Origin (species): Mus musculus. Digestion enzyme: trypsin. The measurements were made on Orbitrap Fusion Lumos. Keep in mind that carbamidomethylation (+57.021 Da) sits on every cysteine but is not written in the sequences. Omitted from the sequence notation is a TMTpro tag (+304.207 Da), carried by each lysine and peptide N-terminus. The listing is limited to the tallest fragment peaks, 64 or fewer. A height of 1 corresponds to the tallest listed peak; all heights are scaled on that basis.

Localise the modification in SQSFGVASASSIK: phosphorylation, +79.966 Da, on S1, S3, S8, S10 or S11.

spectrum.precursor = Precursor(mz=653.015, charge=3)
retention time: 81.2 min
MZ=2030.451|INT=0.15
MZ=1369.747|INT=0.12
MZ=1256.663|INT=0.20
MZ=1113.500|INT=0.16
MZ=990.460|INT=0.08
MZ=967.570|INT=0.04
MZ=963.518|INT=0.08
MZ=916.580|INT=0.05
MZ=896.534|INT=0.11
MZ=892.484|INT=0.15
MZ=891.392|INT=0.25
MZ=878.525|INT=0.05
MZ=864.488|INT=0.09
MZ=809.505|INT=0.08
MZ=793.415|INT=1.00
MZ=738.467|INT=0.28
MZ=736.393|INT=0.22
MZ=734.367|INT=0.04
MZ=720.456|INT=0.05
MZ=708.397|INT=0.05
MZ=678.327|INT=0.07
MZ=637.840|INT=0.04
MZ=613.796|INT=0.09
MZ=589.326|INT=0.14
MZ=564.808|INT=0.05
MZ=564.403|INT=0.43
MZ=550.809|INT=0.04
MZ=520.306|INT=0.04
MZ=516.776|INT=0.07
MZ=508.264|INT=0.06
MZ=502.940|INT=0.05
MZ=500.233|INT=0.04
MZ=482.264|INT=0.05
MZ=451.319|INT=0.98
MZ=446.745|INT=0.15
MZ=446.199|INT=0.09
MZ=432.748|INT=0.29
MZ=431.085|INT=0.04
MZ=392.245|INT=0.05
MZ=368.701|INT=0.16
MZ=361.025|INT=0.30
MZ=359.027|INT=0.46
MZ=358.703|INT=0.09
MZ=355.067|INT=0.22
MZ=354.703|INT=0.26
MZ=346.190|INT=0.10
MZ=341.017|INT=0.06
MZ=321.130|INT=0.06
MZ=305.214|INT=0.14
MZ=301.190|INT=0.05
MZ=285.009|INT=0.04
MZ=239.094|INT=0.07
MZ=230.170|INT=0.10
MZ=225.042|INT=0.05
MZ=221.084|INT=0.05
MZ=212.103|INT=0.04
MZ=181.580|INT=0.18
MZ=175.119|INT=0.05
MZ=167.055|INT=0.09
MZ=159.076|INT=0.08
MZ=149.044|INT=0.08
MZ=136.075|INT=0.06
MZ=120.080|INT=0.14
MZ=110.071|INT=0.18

Checked against b1 at 392.245 and b2 at 520.306: S3 fits, no fit for S1. Agreement with b5 at 891.392, y6 at 896.534 and b6 at 990.460 is found for S3 but not for S8. Checked against y4 at 738.467, b5 at 891.392 and y6 at 896.534: S3 fits, no fit for S10. The modification is assigned to S3: SQS(ph)FGVASASSIK.

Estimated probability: 0.99
Annotation: y1 451.32, y2 564.40, y4 738.47, y5 809.51, y6 896.53, y7 967.57, b1 392.25, b2 520.31, b5 891.39, b6 990.46, y4-18 720.46, y6-18 878.53, b3-98 589.33, b4-98 736.39, b5-98 793.42, b6-98 892.48, b7-98 963.52, internal AS 159.08, F immonium 120.08, whole tag 305.21